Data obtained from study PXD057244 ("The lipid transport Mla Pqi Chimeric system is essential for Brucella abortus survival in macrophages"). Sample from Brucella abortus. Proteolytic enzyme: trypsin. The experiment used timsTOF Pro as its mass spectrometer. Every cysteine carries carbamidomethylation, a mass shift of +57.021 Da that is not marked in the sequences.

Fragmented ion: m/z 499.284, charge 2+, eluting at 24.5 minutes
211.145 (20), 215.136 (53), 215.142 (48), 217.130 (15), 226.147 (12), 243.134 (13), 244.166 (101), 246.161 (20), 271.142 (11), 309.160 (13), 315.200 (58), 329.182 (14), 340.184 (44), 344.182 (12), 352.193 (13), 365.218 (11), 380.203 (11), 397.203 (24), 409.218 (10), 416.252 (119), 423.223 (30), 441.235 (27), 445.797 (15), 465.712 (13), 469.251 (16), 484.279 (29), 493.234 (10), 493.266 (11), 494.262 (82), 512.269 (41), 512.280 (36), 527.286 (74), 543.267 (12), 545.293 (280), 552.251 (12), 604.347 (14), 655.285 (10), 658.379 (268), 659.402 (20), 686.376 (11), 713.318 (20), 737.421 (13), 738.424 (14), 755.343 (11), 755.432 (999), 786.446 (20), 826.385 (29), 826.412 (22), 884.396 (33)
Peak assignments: internal-LP at 211.145; b(2) at 243.134; y(2) at 244.166; y(3) at 315.200; b(3) at 340.184; internal-IET at 344.182; y(4) at 416.252; internal-PIET at 441.235; internal-PIETA at 512.269; y(5)-H2O at 527.286; y(5) at 545.293; y(6) at 658.379; y(7)-H2O at 737.421; y(7) at 755.432
Proposed sequence: ELPIETAPK
Probability correct: 99%
Molecular formula: C45H76N10O15
Protein: Uncharacterized protein (BruAb2_0188, Q579Q2)
Residues: 4-12
Species: Brucella abortus
Neutral mass: 996.553 Da